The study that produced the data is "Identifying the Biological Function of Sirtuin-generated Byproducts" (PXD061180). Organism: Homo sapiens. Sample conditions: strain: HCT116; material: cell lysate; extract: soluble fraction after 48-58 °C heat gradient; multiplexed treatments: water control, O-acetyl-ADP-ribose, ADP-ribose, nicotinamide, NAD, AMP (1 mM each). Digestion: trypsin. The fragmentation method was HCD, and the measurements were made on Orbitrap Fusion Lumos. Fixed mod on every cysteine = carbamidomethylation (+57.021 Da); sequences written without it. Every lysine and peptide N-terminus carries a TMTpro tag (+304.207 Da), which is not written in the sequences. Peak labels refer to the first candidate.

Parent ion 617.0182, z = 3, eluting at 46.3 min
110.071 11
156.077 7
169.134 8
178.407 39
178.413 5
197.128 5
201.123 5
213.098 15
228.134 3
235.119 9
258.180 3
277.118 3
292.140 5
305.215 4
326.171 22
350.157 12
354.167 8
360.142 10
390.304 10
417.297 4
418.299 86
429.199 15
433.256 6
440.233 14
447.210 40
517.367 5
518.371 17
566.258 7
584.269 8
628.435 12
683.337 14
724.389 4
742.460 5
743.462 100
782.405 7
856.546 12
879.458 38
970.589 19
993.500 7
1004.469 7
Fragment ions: 156.077 is y1+ | 213.098 is y2+ | 350.157 is y3+ | 447.210 is y4+ | 584.269 is y5+ | 683.337 is y6+ | 782.405 is y7+ | 879.458 is y8+ | 440.233 is y8++ | 993.500 is y9+ | 418.299 is b1+ | 628.435 is b3+ | 743.462 is b4+ | 856.546 is b5+ | 970.589 is b6+ | 429.199 is y4-H2O+ | 390.304 is a1+ | 169.134 is internal PV-CO | 197.128 is internal PV | 228.134 is internal IN | 235.119 is internal HP | 292.140 is internal PHG | 326.171 is internal PLD | 433.256 is internal PVVH | 110.071 is imm. H | 305.215 is whole tag
Peptide call: LPLDINPVVHPHGH (99%)
Mods: only the fixed ones
Molecular formula: C79[13C]7H134N22[15N]2O21
Error: -0.2 ppm
Neutral mass: 1848.033 Da
Order not shown by the fragments: P2-L3